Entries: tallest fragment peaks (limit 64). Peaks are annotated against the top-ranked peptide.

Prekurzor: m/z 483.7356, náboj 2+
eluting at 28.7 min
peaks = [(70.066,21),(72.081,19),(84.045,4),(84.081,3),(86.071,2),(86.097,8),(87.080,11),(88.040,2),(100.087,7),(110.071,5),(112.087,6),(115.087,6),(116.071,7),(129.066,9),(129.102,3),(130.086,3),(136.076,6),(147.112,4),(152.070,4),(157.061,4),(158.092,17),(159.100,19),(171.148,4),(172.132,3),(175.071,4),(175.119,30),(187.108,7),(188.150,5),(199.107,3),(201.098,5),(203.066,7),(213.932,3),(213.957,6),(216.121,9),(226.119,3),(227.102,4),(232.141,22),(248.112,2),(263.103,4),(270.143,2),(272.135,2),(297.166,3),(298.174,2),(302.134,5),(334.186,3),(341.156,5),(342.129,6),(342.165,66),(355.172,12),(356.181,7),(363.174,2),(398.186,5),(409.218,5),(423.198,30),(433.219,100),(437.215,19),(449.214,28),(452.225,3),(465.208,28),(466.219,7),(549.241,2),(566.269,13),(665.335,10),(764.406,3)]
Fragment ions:
175.119  y(1)
72.081  V immonium
158.092  y(1)-17
566.269  y(4)
665.335  y(5)
203.066  b(2)
136.076  Y immonium
112.087  R-17 immonium
302.134  b(3)
175.071  a(2)
452.225  y(3)
764.406  y(6)
88.040  D immonium
272.135  y(2)-17
549.241  y(4)-17
Rank 1: SDVVNYNR
Confidence in the match: confident
Modifications: none | Monoisotopic mass: 965.4567 Da | Error: -0.0 ppm | Matched intensity: 19% | Protein match: Oxygen-regulated protein 1 (Rp1, P56716) | Organism: Mus musculus | Residues whose order the peaks leave open: S1-D2, Y6-N7

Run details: Species listed for the study: Bos taurus and Mus musculus. Recorded for this sample: material: retina serial section; section number: 1. Protein cleavage by trypsin. Precursors were fragmented using HCD; instrument: Q Exactive HF.